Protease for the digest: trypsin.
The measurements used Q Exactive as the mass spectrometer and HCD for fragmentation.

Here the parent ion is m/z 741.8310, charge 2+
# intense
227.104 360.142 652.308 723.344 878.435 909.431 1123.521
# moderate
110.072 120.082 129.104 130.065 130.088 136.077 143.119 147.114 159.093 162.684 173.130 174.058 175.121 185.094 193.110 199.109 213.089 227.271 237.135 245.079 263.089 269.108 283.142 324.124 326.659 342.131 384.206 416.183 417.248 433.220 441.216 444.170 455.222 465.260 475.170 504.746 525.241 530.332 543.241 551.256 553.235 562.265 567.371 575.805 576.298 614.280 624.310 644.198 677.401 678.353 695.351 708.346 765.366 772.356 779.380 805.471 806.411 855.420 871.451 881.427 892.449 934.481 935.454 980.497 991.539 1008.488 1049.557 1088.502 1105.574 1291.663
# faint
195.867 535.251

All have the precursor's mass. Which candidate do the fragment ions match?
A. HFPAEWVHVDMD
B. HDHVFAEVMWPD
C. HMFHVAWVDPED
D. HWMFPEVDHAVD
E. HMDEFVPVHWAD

Answer: C
Compare the matched b and y ions: 0 for A, 1 for B, 14 for C, 1 for D and 1 for E.

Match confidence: 0.99
Fragment ions: 263.09 y2, 360.14 y3, 475.17 y4, 269.11 b2, 416.18 b3, 553.24 b4, 652.31 b5, 723.34 b6, 909.43 b7, 455.22 b7²⁺, 1008.49 b8, 504.75 b8²⁺, 1123.52 b9, 562.27 b9²⁺, 245.08 y2-H2O, 342.13 y3-H2O, 525.24 y9-H2O²⁺, 624.31 a5, 695.35 a6, 881.43 a7, 980.50 a8, 185.09 int(DP-CO), 199.11 int(PE-CO), 213.09 int(DP), 227.10 int(PE), 237.14 int(HV), 384.21 int(FHV), 110.07 imm. H, 120.08 imm. F, 159.09 imm. W